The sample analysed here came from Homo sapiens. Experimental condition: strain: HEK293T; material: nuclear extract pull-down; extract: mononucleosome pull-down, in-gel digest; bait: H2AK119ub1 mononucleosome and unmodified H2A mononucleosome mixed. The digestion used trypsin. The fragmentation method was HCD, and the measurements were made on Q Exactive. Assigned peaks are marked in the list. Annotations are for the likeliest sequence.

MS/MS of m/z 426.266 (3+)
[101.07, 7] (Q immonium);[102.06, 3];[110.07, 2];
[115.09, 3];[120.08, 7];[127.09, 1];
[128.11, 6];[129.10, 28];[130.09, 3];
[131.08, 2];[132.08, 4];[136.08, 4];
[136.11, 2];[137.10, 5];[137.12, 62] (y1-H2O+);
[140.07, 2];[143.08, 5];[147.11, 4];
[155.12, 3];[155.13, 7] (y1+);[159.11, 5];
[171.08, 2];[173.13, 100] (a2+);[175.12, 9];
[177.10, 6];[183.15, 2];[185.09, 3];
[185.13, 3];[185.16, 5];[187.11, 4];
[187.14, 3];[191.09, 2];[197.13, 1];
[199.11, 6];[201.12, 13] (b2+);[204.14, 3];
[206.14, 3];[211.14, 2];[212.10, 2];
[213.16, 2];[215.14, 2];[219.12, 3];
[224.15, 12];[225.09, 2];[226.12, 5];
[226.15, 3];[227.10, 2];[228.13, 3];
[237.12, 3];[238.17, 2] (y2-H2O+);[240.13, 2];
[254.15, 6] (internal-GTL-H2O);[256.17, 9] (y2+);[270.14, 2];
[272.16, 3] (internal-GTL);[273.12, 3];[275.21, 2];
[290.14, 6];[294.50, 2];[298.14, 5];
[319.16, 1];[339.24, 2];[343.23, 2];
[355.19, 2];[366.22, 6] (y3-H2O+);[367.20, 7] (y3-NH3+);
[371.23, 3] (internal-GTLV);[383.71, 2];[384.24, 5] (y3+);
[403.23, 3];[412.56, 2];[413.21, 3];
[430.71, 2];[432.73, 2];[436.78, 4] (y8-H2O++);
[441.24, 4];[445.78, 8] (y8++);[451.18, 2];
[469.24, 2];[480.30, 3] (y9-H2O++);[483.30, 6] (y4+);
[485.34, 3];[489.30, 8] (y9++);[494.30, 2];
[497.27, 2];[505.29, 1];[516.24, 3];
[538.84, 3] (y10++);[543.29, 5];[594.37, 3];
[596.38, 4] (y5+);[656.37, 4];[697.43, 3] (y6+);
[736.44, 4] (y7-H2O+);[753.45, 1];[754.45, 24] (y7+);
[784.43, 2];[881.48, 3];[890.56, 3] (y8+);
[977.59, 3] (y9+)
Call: SLVSK(+8)GTLVQTK(+8) - firm
PTMs: a heavy SILAC label on K5 and a heavy SILAC label on K12
Elemental formula: C43[13C]12H101N11[15N]4O18
Monoisotopic mass: 1275.7733 Da
Matched intensity: 54%
Cleavages seen: 10 of 11
Stretches of unproven order: S1-L2